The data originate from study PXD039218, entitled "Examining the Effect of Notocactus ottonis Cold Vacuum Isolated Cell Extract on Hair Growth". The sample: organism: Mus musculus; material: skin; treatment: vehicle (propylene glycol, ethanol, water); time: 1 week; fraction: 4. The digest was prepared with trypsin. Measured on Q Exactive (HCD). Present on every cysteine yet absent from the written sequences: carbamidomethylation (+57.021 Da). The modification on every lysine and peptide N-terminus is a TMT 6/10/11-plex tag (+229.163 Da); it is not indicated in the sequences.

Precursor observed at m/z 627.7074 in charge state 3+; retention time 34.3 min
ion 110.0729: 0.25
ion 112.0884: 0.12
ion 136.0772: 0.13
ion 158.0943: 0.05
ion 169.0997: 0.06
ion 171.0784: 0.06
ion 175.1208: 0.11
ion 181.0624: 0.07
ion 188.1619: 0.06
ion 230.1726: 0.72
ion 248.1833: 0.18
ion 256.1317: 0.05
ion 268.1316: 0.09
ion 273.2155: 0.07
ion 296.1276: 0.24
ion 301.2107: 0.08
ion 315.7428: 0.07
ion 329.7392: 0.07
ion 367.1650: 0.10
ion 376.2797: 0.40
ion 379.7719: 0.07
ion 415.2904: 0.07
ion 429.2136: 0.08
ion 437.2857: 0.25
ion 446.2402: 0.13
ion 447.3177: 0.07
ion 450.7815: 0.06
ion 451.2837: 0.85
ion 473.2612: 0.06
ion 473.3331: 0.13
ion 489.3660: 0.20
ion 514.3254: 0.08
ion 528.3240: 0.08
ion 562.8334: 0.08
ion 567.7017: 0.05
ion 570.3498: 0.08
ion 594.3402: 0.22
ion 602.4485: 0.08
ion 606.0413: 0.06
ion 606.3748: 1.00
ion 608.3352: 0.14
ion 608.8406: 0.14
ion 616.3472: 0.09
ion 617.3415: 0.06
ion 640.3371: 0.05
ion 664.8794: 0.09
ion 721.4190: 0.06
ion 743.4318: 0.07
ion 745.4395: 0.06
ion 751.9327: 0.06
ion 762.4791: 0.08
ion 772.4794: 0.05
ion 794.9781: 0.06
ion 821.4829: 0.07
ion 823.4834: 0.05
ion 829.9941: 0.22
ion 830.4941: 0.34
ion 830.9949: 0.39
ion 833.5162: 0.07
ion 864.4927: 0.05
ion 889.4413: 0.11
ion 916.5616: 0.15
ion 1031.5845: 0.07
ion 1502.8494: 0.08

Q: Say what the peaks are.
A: y1 376.2797, y2 489.3660, y3 602.4485, y4 762.4791, y5 833.5162, b1 301.2107, b2^2 329.7392, b4^2 451.2837, b7^2 640.3371, y6-CH4SO 916.5616, y7-CH4SO 1031.5845, a1 273.2155, parent-CH4SO^3 606.3748, tag ion 230.1726

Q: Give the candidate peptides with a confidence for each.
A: AKQDM[Oxidation]ACLLK (99%)

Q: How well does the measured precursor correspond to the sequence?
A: The computed m/z is 627.7017; the error is therefore +9.1 ppm.